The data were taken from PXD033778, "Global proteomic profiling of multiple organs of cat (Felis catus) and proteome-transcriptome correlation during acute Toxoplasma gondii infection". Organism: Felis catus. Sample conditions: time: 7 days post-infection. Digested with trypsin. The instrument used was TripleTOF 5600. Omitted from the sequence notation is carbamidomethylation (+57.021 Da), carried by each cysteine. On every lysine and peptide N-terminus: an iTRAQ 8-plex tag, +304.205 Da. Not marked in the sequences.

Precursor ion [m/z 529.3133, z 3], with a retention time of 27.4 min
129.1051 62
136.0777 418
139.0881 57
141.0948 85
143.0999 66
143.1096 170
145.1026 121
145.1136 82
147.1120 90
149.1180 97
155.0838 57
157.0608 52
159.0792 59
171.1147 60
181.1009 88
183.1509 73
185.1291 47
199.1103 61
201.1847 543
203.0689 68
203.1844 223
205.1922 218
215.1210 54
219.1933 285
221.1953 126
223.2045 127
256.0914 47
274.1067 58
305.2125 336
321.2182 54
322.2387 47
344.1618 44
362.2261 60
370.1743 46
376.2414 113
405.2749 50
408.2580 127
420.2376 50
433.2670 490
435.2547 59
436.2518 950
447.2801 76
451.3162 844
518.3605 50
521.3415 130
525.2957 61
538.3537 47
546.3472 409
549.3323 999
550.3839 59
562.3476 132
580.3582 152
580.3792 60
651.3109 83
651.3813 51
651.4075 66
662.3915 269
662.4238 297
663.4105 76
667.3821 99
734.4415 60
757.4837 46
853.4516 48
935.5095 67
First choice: QLPIYSEK 99%
Calculated mass: 1584.9337 Da
Explained intensity: 29%
Bonds covered: 5 of 7
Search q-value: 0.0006
Protein match: Myosin heavy chain 11 (MYH11, A0ABI7XLU1)
Residues: 130-137
Organism: Felis catus
Order not fixed by the main ion series: P3-Y5
Assignments: {"451.3162": "y1", "433.2670": "b1", "136.0777": "immonium Y", "546.3472": "b2", "305.2125": "intact tag", "580.3582": "y2", "562.3476": "y2-H2O", "667.3821": "y3", "405.2749": "a1", "518.3605": "a2"}